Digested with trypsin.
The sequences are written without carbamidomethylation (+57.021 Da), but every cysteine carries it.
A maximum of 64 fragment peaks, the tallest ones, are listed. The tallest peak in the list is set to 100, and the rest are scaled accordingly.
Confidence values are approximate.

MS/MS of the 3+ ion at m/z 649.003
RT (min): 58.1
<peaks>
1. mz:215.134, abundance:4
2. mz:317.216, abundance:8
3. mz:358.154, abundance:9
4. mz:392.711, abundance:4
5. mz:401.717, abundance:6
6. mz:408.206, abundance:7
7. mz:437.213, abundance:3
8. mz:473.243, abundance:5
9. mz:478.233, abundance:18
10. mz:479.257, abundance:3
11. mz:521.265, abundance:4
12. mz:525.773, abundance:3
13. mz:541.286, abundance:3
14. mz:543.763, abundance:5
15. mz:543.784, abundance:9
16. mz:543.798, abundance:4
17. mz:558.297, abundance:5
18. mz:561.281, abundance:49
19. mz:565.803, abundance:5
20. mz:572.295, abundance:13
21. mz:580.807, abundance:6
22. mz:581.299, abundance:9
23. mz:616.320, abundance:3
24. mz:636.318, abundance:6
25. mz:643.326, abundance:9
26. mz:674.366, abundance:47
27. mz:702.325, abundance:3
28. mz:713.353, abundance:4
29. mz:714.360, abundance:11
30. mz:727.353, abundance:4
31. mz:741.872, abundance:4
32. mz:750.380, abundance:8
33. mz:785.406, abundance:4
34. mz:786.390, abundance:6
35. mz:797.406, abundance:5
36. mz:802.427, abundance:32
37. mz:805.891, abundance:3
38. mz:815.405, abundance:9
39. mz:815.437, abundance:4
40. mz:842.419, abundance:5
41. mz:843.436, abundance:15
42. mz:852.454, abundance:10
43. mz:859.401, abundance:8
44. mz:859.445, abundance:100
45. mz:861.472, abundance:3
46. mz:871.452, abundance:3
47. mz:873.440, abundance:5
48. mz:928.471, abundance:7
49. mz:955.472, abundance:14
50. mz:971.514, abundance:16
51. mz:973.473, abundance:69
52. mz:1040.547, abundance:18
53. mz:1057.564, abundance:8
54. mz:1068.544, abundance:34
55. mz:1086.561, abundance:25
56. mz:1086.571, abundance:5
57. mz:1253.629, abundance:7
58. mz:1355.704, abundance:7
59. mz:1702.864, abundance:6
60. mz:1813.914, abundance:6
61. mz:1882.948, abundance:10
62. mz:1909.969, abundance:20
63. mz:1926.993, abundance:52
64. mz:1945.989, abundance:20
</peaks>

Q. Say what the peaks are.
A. {"a2": 215.134, "y3": 317.216, "b3": 358.154, "y7-H2O(2+)": 392.711, "y7(2+)": 401.717, "b7(2+)": 408.206, "b9-H2O(2+)": 478.233, "b10(2+)": 543.784, "y5": 561.281, "y11(2+)": 565.803, "b11(2+)": 572.295, "y12(2+)": 616.320, "b12(2+)": 636.318, "p-NH3(3+)": 643.326, "y6": 674.366, "b6": 714.360, "b14-NH3(2+)": 741.872, "b14(2+)": 750.380, "y7-NH3": 785.406, "b7-H2O": 797.406, "y7": 802.427, "b15-H2O(2+)": 805.891, "b7": 815.405, "y8-NH3": 842.419, "y16-NH3(2+)": 843.436, "y8": 859.445, "b16(2+)": 871.452, "b9-H2O": 955.472, "b9": 973.473, "b10-H2O": 1068.544, "b10": 1086.571, "b12-H2O": 1253.629, "y16": 1702.864, "y17-H2O": 1813.914}

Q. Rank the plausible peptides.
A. LEDKDITGTLGQLDEIGK
ID confidence: very high, 99%

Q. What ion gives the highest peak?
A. The annotation at m/z 859.445 is y8, which stands for the last 8 residues (GQLDEIGK), charge 1+.

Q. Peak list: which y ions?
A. y3, y5, y6, y7, y8, y11, y12 and y16.

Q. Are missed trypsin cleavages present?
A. Missed sites: 1, after K4.